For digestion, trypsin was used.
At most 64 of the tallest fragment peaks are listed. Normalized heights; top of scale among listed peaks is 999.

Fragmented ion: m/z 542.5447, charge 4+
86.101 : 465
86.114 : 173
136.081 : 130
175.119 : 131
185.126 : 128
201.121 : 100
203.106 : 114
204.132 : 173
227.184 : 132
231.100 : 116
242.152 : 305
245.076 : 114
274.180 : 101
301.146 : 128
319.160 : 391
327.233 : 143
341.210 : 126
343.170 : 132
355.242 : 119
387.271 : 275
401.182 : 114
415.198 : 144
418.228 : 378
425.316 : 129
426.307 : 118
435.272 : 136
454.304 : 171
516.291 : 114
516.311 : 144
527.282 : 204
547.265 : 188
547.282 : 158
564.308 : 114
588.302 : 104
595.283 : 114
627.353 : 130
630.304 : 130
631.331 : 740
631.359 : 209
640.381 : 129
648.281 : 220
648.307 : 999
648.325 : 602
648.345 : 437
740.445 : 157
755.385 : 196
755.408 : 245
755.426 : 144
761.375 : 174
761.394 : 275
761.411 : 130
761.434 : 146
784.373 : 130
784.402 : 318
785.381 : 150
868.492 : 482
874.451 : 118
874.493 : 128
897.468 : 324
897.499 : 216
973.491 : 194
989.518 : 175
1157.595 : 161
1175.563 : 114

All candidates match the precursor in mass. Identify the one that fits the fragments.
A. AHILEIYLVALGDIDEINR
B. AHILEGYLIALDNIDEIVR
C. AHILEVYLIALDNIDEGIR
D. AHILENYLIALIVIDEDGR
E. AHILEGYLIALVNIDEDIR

The answer is B. Matched b and y ions stand at 4 for A, 10 for B, 3 for C, 3 for D and 7 for E.

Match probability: 99%
Fragment matches: 175.119: y1, 387.271: y3, 435.272: b4, 516.311: y4, 564.308: b5, 627.353: y11-NH3++, 631.331: y5, 784.402: b7, 897.468: b8, 973.491: y8, 1157.595: y10